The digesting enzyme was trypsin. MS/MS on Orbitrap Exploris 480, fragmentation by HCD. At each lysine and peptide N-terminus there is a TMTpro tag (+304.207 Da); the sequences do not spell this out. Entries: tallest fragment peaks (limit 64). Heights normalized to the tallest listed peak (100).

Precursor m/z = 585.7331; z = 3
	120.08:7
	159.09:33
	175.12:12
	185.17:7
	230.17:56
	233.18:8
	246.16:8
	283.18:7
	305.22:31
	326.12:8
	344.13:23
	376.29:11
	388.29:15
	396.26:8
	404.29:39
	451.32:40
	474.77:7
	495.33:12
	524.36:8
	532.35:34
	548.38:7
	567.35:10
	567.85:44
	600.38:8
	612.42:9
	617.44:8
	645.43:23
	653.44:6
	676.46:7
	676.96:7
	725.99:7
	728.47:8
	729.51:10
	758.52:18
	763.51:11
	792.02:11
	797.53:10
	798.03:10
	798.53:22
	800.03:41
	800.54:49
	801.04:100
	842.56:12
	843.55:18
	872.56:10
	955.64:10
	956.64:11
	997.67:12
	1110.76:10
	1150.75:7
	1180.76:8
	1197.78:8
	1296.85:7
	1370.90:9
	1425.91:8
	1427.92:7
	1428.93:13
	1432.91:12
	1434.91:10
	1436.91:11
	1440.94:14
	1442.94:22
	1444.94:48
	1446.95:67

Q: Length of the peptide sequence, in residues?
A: A total of 7 residues.

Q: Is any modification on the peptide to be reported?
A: No reportable modification.

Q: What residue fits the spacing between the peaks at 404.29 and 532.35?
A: gap=128.06; residue=glutamine (Q); residue mass=128.06

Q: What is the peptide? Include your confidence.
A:
- VQIINKK, very strong

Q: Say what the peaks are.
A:
- 305.22: intact tag
- 376.29: a1
- 404.29: b1
- 451.32: y1
- 532.35: b2
- 612.42: y5^2
- 617.44: a3
- 645.43: b3
- 676.46: y6^2
- 676.96: y6^2 M+1
- 758.52: b4
- 872.56: b5
- 997.67: y3
- 1110.76: y4

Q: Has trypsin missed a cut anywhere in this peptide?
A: Total missed: 1 (after K6).

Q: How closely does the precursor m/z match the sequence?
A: The mass error is +10.0 ppm, as the calculated m/z is 585.7273.